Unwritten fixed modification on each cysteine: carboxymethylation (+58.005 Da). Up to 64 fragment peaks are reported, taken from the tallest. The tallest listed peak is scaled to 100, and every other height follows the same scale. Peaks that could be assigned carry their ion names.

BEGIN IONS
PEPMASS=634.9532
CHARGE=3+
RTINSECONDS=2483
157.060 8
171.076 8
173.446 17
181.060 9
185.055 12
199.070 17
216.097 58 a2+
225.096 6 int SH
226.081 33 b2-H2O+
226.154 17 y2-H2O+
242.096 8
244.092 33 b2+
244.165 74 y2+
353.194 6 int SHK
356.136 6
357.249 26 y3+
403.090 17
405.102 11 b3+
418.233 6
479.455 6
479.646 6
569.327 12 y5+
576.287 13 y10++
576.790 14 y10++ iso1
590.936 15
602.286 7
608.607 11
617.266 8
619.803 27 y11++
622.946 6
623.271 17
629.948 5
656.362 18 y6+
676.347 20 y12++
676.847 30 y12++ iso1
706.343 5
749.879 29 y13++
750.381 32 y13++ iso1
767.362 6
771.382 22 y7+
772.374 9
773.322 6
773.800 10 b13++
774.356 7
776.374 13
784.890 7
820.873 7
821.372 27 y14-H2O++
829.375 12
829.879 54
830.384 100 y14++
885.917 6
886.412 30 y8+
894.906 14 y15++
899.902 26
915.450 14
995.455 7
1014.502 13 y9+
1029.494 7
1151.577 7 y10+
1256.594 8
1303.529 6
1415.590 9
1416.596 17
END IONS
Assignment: NECFLSHKDDSPDLPK - almost certain, 99%
Species: Bos taurus | Neutral mass: 1901.838 Da | Order not fixed by the main ion series: P12-D13, P15-K16

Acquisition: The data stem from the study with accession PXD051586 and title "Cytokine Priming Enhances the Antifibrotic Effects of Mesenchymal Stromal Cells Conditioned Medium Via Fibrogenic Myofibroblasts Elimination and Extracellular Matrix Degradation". Source species: Homo sapiens. The proteins had been digested by trypsin. Measured on Orbitrap Fusion.